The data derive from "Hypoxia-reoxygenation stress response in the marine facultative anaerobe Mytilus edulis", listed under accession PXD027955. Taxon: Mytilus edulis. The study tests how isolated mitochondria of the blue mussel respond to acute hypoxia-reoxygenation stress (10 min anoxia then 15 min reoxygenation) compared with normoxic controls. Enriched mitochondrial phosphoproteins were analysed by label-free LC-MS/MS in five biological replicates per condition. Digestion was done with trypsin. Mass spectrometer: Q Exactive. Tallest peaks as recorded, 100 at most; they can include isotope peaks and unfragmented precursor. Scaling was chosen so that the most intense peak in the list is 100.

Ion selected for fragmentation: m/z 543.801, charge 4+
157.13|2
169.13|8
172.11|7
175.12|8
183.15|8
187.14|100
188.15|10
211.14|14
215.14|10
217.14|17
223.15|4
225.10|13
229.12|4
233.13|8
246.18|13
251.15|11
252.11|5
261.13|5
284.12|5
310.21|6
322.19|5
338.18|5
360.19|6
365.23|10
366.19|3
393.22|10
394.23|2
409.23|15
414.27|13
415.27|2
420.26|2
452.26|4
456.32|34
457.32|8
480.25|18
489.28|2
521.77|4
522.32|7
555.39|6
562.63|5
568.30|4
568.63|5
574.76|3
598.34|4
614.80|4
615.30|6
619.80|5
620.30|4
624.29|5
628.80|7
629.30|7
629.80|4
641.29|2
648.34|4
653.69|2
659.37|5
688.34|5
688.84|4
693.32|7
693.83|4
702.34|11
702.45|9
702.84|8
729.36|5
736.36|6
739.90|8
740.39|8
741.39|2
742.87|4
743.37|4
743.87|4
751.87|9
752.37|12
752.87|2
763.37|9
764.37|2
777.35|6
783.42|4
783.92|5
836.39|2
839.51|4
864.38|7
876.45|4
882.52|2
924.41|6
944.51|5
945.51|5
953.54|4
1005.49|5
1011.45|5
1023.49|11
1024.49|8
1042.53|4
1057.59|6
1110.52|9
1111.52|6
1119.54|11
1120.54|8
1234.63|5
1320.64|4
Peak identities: 187.14 = a2+; 456.32 = y4+; 246.18 = y2+; 188.15 = a2+ isotope; 215.14 = b2+; 393.22 = AALH internal; 702.45 = y6+; 457.32 = y4+ isotope; 739.90 = y13++; 555.39 = y5+; 310.21 = VPL internal; 338.18 = LHS internal; 783.92 = y14++ isotope; 284.12 = PAD internal; 322.19 = ALH internal; 568.63 = y15+++ isotope; 839.51 = y7+; 568.30 = y15+++; 783.42 = y14++; 598.34 = y10++; 420.26 = y7++; 394.23 = AALH internal isotope
Peptide call: TIAALHSPADLENHFVPLVK
How sure: secure
Theoretical neutral mass: 2171.1739 Da; Species: Mytilus edulis; Observed mass: 2171.175 Da